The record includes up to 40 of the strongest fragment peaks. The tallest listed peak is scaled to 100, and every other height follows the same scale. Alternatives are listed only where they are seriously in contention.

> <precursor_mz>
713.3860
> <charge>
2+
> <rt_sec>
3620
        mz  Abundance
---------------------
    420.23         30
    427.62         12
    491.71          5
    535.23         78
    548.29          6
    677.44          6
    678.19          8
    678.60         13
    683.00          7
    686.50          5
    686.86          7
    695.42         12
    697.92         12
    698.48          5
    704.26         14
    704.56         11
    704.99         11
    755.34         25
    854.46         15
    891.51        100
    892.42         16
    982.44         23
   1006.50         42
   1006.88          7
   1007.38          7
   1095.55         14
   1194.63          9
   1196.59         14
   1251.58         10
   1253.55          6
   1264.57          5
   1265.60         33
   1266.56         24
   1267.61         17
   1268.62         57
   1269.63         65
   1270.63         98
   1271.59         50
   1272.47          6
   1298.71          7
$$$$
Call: [TMTpro]-DDGYVQIVGR
Confidence: 99%
Intensity explained: 42% | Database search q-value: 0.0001 | Source protein: Acetoacetyl-CoA synthetase / Long-chain-fatty-acid--CoA ligase (KY5_6528, A0A291QJ60) | Neutral mass: 1424.757 Da
What each peak is: 420.23 = b1+; 535.23 = b2+; 704.26 = parent-H2O++; 755.34 = b4+; 854.46 = b5+; 891.51 = y8+; 892.42 = y8+ isotope; 982.44 = b6+; 1006.50 = y9+; 1095.55 = b7+; 1194.63 = b8+; 1251.58 = b9+

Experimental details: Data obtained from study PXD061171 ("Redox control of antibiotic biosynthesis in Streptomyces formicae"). The sample is from Streptomyces formicae. Conditions of this sample: material: whole-cell biomass; medium: SFM agar; time: 5 days growth. Enzyme: trypsin. Mass spectrometer Orbitrap Eclipse, fragmentation CID. Fragment tolerance: 0.5 m/z.